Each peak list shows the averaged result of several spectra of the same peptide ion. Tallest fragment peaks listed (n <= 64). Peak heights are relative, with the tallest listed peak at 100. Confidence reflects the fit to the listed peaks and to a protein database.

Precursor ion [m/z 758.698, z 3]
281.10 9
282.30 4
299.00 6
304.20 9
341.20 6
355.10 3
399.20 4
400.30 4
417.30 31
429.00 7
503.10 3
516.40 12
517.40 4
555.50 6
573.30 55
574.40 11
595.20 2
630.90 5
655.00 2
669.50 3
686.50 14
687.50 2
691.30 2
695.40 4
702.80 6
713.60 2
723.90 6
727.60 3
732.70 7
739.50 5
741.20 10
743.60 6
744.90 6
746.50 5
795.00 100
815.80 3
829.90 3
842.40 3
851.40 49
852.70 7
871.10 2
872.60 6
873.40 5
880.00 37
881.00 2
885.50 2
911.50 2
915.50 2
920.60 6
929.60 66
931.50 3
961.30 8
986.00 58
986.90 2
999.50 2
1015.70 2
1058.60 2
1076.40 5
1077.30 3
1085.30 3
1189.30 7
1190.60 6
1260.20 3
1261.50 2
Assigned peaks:
- 304.20: y2
- 417.30: y3
- 516.40: y4
- 573.30: y5
- 686.50: y6
- 885.50: y8
- 961.30: b7
- 1076.40: b8
- 630.90: b10^2+
- 695.40: b11^2+
- 795.00: b13^2+
- 851.40: b14^2+
- 880.00: b15^2+
- 929.60: b16^2+
- 986.00: b17^2+
- 739.50: y7-H2O
- 517.40: y4 M+1
- 574.40: y5 M+1
- 687.50: y6 M+1
- 1077.30: b8 M+1
Peptide: M[Oxidation]FDM[Oxidation]QYIDIAEQALGVLER
P(correct): 0.99
Calculated mass: 2273.0708 Da
Explained intensity: 72%
Bonds covered: 9 of 18
Source protein: Probable ubiquitin fusion degradation protein C12B10.01c (SPAC12B10.01c, Q10435)
Residues: 471-489
Order not shown by the fragments: M1-I7, I9-A10, Q12-A13, E18-R19

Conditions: The sample was obtained from Schizosaccharomyces pombe. Precursors were fragmented using CID. MS2 resolution: low (0.5 m/z tolerance).